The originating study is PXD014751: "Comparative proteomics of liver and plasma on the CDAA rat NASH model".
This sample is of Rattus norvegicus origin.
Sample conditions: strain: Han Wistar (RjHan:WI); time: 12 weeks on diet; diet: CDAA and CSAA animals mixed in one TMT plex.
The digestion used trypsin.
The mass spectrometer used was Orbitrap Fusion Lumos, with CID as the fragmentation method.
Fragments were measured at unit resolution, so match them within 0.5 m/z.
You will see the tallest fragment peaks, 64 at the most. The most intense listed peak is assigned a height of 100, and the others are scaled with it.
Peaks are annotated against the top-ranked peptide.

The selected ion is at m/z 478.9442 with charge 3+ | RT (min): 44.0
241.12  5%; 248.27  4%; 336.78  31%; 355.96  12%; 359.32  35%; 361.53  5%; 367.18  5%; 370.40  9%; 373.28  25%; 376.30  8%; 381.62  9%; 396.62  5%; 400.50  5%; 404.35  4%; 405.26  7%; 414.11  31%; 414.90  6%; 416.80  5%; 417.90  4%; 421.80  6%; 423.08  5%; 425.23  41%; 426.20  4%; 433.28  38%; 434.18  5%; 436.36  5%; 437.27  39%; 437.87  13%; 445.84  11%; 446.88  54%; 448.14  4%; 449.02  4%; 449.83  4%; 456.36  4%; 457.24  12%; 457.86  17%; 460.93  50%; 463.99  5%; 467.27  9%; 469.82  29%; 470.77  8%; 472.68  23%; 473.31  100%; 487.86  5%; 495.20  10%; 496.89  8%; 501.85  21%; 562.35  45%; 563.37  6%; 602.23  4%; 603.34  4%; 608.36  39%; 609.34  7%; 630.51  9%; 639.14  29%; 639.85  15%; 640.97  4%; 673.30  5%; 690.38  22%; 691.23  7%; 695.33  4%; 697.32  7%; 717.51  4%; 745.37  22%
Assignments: 367.18 is b1, 373.28 is b4++, 376.30 is y1, 414.11 is y5++, 433.28 is y2, 434.18 is y2 13C, 437.27 is b5++, 467.27 is a2, 473.31 is precursor-H2O+++, 495.20 is b2, 501.85 is b6++, 562.35 is y3, 563.37 is y3 13C, 608.36 is b3, 609.34 is b3 13C, 690.38 is y4, 691.23 is y4 13C, 745.37 is b4
Sequence: [TMT6plex]-HQLHQEGK[TMT6plex] [secure]
Modified residues: a TMT 6/10/11-plex tag on the N-terminus and a TMT 6/10/11-plex tag on K8
Molecular formula: C57[13C]8H105N17[15N]2O17
Intensity explained: 45%
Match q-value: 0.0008
From protein: Aldo-keto reductase family 7 member A3 (Akr7a3, P38918)
Protein positions: 125-132
Taxon: Rattus norvegicus
Precursor neutral mass: 1433.811 Da
Termini: one end was not made by the enzyme
Residues whose order the peaks leave open: none